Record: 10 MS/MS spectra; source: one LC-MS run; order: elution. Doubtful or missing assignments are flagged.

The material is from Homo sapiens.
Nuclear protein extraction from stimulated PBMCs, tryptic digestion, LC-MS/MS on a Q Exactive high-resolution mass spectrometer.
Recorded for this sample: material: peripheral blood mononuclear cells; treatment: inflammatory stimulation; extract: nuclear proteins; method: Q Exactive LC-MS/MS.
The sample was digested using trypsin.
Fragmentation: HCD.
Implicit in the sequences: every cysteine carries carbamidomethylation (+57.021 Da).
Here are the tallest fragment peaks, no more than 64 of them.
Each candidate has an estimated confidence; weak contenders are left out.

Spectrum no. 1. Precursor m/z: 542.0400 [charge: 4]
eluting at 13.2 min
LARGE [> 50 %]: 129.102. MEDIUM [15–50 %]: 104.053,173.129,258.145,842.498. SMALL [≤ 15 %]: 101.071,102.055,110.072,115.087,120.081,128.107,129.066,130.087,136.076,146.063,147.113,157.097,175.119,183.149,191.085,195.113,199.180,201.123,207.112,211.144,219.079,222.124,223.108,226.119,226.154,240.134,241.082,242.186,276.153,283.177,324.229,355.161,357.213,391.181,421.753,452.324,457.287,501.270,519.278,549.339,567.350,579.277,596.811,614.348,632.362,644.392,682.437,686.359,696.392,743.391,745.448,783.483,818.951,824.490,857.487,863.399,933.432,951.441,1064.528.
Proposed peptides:
- MSSFKEEKDIKPIIKDEK: 90%
Modified residues: none | Share of listed intensity explained: 60% | Cleavages seen: 8 of 17 | Species: Homo sapiens | Residues the ladder does not order: M1-S2, S3-K11
Fragment matches:
129.102,y1-H2O+
842.498,y7+
104.053,imm. M
258.145,y2-H2O+
276.153,y2+
120.081,imm. F
632.362,y5+
147.113,y1+
191.085,a2+
130.087,y1-NH3+
102.055,imm. E
519.278,y4+
567.350,internal-PIIKD
391.181,y3+
421.753,y7++
357.213,internal-KDI
219.079,b2+
696.392,internal-PIIKDE
324.229,internal-PII
452.324,internal-IKPI
501.270,y4-H2O+
824.490,y7-H2O+
745.448,y6+
614.348,y5-H2O+

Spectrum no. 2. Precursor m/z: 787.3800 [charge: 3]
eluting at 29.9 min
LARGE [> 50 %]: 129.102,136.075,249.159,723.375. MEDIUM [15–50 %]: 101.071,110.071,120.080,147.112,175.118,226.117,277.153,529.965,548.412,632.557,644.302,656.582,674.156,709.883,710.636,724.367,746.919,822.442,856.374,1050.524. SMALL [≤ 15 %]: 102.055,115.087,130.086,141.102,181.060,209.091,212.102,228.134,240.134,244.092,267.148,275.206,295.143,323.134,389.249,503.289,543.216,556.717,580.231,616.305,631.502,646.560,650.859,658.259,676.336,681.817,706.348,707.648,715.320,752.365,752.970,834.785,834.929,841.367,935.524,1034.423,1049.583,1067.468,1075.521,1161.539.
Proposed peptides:
- YLTEHPDPNNENIVGYNNKK with an M+1 precursor: 75%
- YLTEHPDPNN(deam)ENIVGYNNKK: 10%
Species: Homo sapiens
Fragment matches, assuming the first:
129.102,y1-H2O+
136.075,imm. Y
723.375,y6+
249.159,a2+
822.442,y7+
110.071,imm. H
644.302,b5+
147.112,y1+
856.374,b7+
277.153,b2+
616.305,a5+
102.055,imm. E
244.092,internal-NE
1067.468,b9+
130.086,y1-NH3+
503.289,y4+
706.348,y6-NH3+
275.206,y2+
228.134,internal-NI
212.102,internal-PN
935.524,y8+
389.249,y3+

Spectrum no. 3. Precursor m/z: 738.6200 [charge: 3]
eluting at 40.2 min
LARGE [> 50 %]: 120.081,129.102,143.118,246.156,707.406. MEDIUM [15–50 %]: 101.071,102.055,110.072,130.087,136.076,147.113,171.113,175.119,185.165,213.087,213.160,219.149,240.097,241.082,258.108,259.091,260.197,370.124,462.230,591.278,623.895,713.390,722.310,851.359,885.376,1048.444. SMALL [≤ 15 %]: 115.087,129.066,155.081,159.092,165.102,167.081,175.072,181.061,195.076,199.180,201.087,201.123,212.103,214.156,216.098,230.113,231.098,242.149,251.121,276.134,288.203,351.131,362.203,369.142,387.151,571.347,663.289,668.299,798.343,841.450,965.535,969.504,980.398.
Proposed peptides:
- QEEMN(deam)SQQEEEEMETDAR: 40%
- QEEMNSQQ(deam)EEEEMETDAR: 30%
- QEEMNSQ(deam)QEEEEMETDAR: 25%
Same sequence; the site is what is uncertain.
Species: Homo sapiens
Fragment matches, assuming the first:
246.156,y2+
241.082,b2-NH3+
175.119,y1+
102.055,imm. E
101.071,a1+
722.310,y6+
240.097,b2-H2O+
851.359,y7+
591.278,y5+
462.230,y4+
258.108,b2+
370.124,b3-NH3+
980.398,y8+
387.151,b3+
230.113,a2+
369.142,b3-H2O+

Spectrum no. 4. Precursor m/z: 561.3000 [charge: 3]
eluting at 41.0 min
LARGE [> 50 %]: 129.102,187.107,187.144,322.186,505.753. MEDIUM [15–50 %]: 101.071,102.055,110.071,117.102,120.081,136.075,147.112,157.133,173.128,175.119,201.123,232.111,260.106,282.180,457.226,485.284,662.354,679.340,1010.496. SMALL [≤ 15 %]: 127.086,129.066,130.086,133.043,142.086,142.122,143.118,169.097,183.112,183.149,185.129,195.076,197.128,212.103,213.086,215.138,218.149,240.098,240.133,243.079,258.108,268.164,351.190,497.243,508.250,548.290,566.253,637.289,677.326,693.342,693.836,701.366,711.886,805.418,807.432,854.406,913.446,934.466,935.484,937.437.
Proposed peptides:
- VCVTVLPPDESGRPR: 90%
Modified residues: only the fixed ones | Share of listed intensity explained: 24% | Cleavages seen: 6 of 14 | Species: Homo sapiens | Residues the ladder does not order: V1-C2, T4-L6, P8-D9, E10-P14
Fragment matches:
505.753,y9++
175.119,y1+
260.106,b2+
1010.496,y9+
232.111,a2+
662.354,y12++
102.055,imm. E
457.226,y8++
913.446,y8+
497.243,y9-NH3++
133.043,imm. C(cam)
701.366,y6+
351.190,y6++
711.886,y13++

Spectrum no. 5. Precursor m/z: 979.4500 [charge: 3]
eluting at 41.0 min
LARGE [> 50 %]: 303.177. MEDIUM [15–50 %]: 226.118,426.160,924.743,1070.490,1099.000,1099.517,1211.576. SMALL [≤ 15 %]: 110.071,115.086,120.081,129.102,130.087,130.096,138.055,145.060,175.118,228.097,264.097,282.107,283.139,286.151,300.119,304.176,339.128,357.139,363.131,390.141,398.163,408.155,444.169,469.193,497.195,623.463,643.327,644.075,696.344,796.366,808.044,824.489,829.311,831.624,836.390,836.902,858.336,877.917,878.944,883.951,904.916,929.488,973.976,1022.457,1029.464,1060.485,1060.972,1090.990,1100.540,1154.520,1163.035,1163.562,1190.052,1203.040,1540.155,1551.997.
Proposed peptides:
- (pyro)-QSTGSAPQGPAYHGVNRTDEMLHTDQR: 90%
Modified residues: cyclisation to pyroglutamate on the N-terminus | Share of listed intensity explained: 59% | Cleavages seen: 12 of 26 | Species: Homo sapiens | Residues the ladder does not order: Q1-T3, P10-Y12, G14-D19, E20-D25
Fragment matches:
303.177,y2+
1211.576,y21++
426.160,b5-H2O+
1099.000,y19++
226.118,internal-PQ
1070.490,y18++
1029.464,y8+
357.139,b4+
283.139,internal-PQG
175.118,y1+
339.128,b4-H2O+
497.195,b6-H2O+
110.071,imm. H
904.916,y15++
836.390,y14++
282.107,b3-H2O+
1203.040,y21-NH3++
444.169,b5+
145.060,internal-GS
1154.520,y20-NH3++
1163.035,y20++
286.151,y2-NH3+
300.119,b3+

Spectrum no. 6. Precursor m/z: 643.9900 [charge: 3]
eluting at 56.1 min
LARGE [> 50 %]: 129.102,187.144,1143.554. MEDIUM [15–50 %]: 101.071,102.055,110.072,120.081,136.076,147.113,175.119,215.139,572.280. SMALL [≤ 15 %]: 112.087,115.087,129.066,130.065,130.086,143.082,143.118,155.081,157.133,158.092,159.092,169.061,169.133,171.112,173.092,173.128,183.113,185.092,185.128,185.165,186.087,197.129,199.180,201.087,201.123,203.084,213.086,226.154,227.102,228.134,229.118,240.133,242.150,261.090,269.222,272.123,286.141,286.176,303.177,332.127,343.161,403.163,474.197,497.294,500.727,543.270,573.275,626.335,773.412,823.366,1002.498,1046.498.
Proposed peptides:
- TLAAEMAVPGSEFEGHKR: 90%
Modified residues: none | Share of listed intensity explained: 45% | Cleavages seen: 7 of 17 | Species: Homo sapiens | Residues the ladder does not order: T1-L2, A4-V8, G10-F13, G15-K17
Fragment matches:
187.144,a2+
1143.554,y10+
215.139,b2+
175.119,y1+
572.280,y10++
110.072,imm. H
120.081,imm. F
102.055,imm. E
332.127,internal-AEM
286.176,b3+
403.163,internal-AAEM
272.123,internal-AAE
197.129,b2-H2O+
497.294,y4+
1046.498,y9+
158.092,y1-NH3+
112.087,imm. R-NH3
626.335,y5+

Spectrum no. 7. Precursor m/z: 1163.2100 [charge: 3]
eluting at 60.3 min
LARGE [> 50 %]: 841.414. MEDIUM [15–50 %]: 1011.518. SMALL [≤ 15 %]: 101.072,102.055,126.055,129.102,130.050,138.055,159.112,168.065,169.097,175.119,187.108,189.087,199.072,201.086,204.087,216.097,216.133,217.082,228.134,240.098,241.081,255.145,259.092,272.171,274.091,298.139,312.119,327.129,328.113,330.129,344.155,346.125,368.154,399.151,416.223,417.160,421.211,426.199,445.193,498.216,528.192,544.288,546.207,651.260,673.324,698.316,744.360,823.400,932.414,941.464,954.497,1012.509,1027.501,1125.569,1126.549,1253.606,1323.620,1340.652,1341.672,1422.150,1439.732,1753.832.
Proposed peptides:
- VSEEAESQQQWDTSKGEQVSQNGLPAEQGSPR with an M+1 precursor: 85%
Modified residues: none | Share of listed intensity explained: 78% | Cleavages seen: 17 of 31 | Species: Homo sapiens | Residues the ladder does not order: V1-S2, A5-S14, G16-Q18, G29-S30
Fragment matches:
841.414,y8+
1011.518,y10+
1340.652,y13+
346.125,internal-SEE
217.082,internal-SE
1125.569,y11+
544.288,y5+
417.160,internal-SEEA
201.086,internal-EA
330.129,internal-EEA
272.171,y2+
169.097,b2-H2O+
416.223,y4+
673.324,y6+
102.055,imm. E
298.139,b3-H2O+
312.119,internal-EEA-H2O
175.119,y1+
744.360,y7+
199.072,internal-SE-H2O
259.092,internal-EE
187.108,b2+
421.211,y8++
1253.606,y12+
498.216,b5-H2O+
1753.832,y17+
216.097,internal-SQ
954.497,y9+
1439.732,y14+
823.400,y8-H2O+
445.193,b4+
159.112,a2+
228.134,internal-QV
426.199,internal-PAEQ
941.464,y18++
255.145,y2-NH3+
328.113,internal-SEE-H2O
101.072,imm. Q
216.133,internal-SK
189.087,internal-TS
241.081,internal-EE-H2O
344.155,internal-SQQ

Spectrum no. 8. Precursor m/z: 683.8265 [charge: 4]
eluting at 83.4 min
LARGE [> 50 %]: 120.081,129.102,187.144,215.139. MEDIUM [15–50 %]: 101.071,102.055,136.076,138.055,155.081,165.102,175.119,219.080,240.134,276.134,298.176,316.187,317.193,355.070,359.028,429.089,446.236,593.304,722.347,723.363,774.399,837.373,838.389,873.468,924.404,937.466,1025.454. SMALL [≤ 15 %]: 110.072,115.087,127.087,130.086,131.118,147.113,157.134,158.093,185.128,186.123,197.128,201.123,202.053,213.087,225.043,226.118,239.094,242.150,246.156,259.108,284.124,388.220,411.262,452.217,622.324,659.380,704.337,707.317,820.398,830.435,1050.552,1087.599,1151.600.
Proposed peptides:
- AM(ox)EKLESVRDKFQETSDEFEAAR: 90%
Modified residues: oxidation on M2 | Share of listed intensity explained: 36% | Cleavages seen: 10 of 22 | Species: Homo sapiens | Residues the ladder does not order: A1-M2, E3-E14
Fragment matches:
120.081,imm. F
593.304,y5+
924.404,y8+
317.193,y3+
446.236,y4+
175.119,y1+
837.373,y7+
722.347,y6+
155.081,b2-CH4SO+
102.055,imm. E
1025.454,y9+
101.071,imm. Q
219.080,b2+
704.337,y6-H2O+
246.156,y2+
158.093,y1-NH3+
284.124,b3-CH4SO+

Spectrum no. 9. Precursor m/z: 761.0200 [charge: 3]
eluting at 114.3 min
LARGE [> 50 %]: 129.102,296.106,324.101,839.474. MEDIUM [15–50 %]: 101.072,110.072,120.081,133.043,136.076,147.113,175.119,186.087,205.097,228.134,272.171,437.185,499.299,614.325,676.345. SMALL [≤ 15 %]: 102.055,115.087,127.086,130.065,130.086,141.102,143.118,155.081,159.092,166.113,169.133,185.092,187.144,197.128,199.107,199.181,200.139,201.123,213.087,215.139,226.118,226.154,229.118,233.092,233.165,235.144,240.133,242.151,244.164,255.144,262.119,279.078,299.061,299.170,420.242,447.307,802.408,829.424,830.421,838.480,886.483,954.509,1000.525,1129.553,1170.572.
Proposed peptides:
- CYLFGGLANDSEDPKN(deam)NIPR: 85%
Modified residues: deamidation on N16 | Share of listed intensity explained: 59% | Cleavages seen: 8 of 19 | Species: Homo sapiens | Residues the ladder does not order: C1-Y2, F4-D10, S11-D13, P14-K15, N17-I18
Fragment matches:
296.106,a2+
839.474,y7+
324.101,b2+
120.081,imm. F
136.076,imm. Y
499.299,y4+
437.185,b3+
614.325,y5+
175.119,y1+
272.171,y2+
133.043,a1+
205.097,internal-FG
228.134,internal-NI
186.087,internal-AN
226.154,internal-PK
102.055,imm. E
262.119,internal-FGG
213.087,internal-DP
299.170,internal-LAN
1170.572,y10+
185.092,internal-DP-CO
242.151,internal-GLA
420.242,y7++
255.144,y2-NH3+
200.139,internal-NI-CO

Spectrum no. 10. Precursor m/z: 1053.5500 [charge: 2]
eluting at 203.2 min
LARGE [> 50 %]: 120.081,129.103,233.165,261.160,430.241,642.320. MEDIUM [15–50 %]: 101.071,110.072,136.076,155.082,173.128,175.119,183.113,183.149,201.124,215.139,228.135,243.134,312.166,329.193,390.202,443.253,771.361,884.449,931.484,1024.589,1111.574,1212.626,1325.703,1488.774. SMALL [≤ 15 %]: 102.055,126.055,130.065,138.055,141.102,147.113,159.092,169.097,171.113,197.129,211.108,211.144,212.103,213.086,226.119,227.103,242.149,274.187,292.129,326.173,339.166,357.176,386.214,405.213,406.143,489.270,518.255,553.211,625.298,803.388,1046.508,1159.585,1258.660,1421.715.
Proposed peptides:
- FLEVQYLTGGLIEPDTPGR with an M+1 precursor: 90%
Modified residues: none | Share of listed intensity explained: 65% | Cleavages seen: 13 of 18 | Species: Homo sapiens | Residues the ladder does not order: F1-L2, G9-L11, P14-D15, P17-G18
Fragment matches:
430.241,y4+
642.320,y6+
120.081,imm. F
233.165,a2+
261.160,b2+
390.202,b3+
1111.574,y11+
175.119,y1+
1212.626,y12+
243.134,internal-LE
136.076,imm. Y
329.193,y3+
228.135,internal-VQ
771.361,y7+
101.071,imm. Q
215.139,internal-LT
1325.703,y13+
884.449,y8+
155.082,internal-PG
312.166,y3-NH3+
1488.774,y14+
339.166,internal-EVQ-H2O
197.129,internal-LT-H2O
102.055,imm. E
405.213,internal-QYL
227.103,internal-EP
213.086,internal-PD
357.176,internal-EVQ
489.270,b4+
625.298,y6-NH3+
171.113,internal-GL
292.129,internal-QY